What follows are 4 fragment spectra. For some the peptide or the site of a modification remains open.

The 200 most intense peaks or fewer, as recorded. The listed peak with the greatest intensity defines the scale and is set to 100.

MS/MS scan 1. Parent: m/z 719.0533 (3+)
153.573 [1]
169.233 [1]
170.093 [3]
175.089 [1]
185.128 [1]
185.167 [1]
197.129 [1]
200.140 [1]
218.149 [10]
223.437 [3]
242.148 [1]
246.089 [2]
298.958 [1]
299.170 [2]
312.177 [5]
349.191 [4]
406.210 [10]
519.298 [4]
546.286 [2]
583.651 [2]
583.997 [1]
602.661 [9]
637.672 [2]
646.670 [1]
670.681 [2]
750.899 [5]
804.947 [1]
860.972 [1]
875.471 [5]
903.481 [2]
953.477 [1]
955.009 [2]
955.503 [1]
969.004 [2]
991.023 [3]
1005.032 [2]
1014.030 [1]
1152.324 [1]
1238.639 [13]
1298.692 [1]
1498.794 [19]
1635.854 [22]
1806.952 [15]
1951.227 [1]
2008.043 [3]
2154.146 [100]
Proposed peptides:
- NMALNRRPLGDIFHLGMAK via the M+1 peak	0.99
Modifications: none; Chemical formula: C94H156N30O24S2; Share of listed intensity explained: 72%; Protein: Uncharacterized protein (NVIE_013660, A0A060HJZ5); Organism: Nitrososphaera viennensis; Residues whose order the peaks leave open: N1-M2, A3-R7, P8-D11, I12-F13
Peaks accounted for:
ion	m/z
p	2154.146
b14	1635.854
b13	1498.794
b11	1238.639
y4	406.210
y2	218.149
y5	519.298
y3	349.191
b18	2008.043
b16++	903.481
internal ALN	299.170
b17++	969.004
b2	246.089
y2-H2O	200.140
y12	1298.692

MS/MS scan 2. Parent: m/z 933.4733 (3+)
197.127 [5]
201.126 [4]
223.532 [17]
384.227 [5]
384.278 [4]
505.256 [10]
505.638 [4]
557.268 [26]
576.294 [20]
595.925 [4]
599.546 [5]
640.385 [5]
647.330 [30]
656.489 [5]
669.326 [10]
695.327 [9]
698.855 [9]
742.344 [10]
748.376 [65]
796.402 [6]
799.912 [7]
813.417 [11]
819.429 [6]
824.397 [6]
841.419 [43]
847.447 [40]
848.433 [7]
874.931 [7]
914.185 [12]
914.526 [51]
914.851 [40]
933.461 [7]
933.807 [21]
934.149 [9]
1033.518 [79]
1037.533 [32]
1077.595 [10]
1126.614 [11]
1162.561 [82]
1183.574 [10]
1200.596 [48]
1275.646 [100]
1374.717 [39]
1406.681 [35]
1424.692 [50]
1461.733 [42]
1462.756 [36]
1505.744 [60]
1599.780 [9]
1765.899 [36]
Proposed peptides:
- [Carbamyl]-RIEDANVPVYHSVIEWVTAAGAMAR	0.60
Peaks accounted for:
ion	m/z
y12	1275.646
y11	1162.561
y10	1033.518
y8	748.376
b13-H2O	1505.744
b12	1424.692
b10	1200.596
b7	841.419
y14	1461.733
y9	847.447
y13	1374.717
b15	1765.899
b12-H2O	1406.681
b9	1037.533
y7	647.330
b4	557.268
y6	576.294
a7	813.417
b11++	669.326
y5	505.256
b10-NH3	1183.574
b6	742.344
y15++	799.912
b15-NH3++	874.931
b7-NH3	824.397
internal VP	197.127

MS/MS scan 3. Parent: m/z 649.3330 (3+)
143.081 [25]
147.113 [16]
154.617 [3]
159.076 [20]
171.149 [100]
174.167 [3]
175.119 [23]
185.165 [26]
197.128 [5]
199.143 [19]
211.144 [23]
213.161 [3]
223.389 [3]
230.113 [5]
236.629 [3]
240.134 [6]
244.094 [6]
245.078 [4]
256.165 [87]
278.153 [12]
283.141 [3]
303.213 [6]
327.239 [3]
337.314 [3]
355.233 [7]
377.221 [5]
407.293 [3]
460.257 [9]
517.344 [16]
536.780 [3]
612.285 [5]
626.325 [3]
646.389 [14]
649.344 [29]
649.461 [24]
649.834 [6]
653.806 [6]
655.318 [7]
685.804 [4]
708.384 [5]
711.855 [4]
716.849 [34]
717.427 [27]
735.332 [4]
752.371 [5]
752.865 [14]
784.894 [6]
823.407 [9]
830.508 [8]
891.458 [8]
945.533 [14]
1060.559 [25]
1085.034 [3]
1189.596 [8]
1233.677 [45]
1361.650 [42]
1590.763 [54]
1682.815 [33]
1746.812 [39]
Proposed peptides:
- AALVSAAGDEDDLAETIKR via the M+1 peak	0.99
Modifications: none; Chemical formula: C81H137N23O32; Share of listed intensity explained: 49%; Protein: NFACT RNA-binding domain-containing protein (NVIE_022860, A0A060HSU3); Organism: Nitrososphaera viennensis; Residues whose order the peaks leave open: G8-D9, T16-I17
Peaks accounted for:
ion	m/z
b3	256.165
y15	1590.763
y12	1361.650
y13++	716.849
y6	717.427
internal LV-CO	185.165
y9	1060.559
b2	143.081
y1	175.119
internal SA	159.076
y4	517.344
y8	945.533
y5	646.389
y10	1189.596
y7	830.508
b4	355.233
y2	303.213
internal AGD	244.094
internal SAA	230.113
y14++	752.371
internal DE	245.078
a4	327.239
internal LV	213.161

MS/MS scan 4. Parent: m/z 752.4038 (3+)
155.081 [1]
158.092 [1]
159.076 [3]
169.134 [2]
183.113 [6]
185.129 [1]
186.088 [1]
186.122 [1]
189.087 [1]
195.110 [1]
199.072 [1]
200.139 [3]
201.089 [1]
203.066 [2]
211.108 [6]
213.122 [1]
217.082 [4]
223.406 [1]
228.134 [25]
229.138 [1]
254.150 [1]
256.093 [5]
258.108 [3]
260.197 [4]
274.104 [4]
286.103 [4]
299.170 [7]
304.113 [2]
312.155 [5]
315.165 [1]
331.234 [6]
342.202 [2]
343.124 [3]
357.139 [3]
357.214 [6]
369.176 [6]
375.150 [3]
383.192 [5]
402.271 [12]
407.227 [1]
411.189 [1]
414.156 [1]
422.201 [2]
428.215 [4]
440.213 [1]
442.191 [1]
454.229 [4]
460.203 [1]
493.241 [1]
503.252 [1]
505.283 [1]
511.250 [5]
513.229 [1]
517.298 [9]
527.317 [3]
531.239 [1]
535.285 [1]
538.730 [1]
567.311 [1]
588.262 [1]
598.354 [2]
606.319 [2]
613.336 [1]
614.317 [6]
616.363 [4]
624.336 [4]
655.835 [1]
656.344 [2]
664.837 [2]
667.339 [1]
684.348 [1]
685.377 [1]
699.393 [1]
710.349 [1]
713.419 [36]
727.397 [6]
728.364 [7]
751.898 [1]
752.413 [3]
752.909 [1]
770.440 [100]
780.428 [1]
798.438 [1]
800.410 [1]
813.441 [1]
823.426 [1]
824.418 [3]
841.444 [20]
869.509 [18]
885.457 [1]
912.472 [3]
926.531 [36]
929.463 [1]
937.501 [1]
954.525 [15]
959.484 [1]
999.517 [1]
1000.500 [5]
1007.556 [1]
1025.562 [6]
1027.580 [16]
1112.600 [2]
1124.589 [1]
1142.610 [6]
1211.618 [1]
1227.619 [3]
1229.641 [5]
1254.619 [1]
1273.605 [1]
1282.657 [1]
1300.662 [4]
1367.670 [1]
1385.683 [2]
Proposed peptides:
- LNAEGKDLIASDTGVGPVDAALK via the M+1 peak	0.99
Modifications: none; Chemical formula: C97H164N26O35; Share of listed intensity explained: 87%; Protein: 2-isopropylmalate synthase (leuA, A0A060HHN8); Organism: Nitrososphaera viennensis; Residues whose order the peaks leave open: L1-N2, G5-K6, L22-K23
Peaks accounted for:
ion	m/z
y8	770.440
y7	713.419
y10	926.531
b2	228.134
b8	841.444
y9	869.509
y11	1027.580
b9	954.525
y4	402.271
y5	517.298
b3	299.170
b7	728.364
y12	1142.610
b10	1025.562
b12++	614.317
b2-NH3	211.108
internal GPVD	369.176
y7++	357.214
y3	331.234
internal ASD-H2O	256.093
internal PVDA	383.192
y13	1229.641
internal PVD	312.155
internal ASD	274.104
internal PVDAA	454.229
internal DT	217.082
b4	428.215
y14	1300.662
y6	616.363
internal SDT-H2O	286.103
y2	260.197
internal ASDT	375.150
b8-NH3	824.418
a2	200.139
internal AEG	258.108
internal AS	159.076
b12	1227.619
y6-H2O	598.354
b14	1385.683
internal SDT	304.113
b11	1112.600
internal DLI	342.202
internal SD	203.066
y13-H2O++	606.319
b13++	664.837
internal VGP	254.150
internal PVDAAL	567.311
internal AE	201.089
y14-H2O	1282.657
internal NA	186.088
b2 isotope	229.138
y13-H2O	1211.618
b14-H2O++	684.348
internal EGK	315.165
a8	813.441
b6	613.336
b4-NH3	411.189
b9-NH3	937.501
y12-H2O	1124.589
internal NA-CO	158.092
internal IA	185.129
internal DT-H2O	199.072
b13-H2O++	655.835
b7-H2O	710.349
b10-H2O	1007.556
b8-H2O	823.426
b14-H2O	1367.670
internal DT-CO	189.087
internal GK	186.122
y11-H2O++	505.283
internal GP	155.081

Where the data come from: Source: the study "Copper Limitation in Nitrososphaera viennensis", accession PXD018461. The material is from Nitrososphaera viennensis EN76. Protease used: trypsin. Data were collected on Q Exactive Plus. Fragment m/z values are singly charged equivalents where a charge could be assigned, and as recorded otherwise.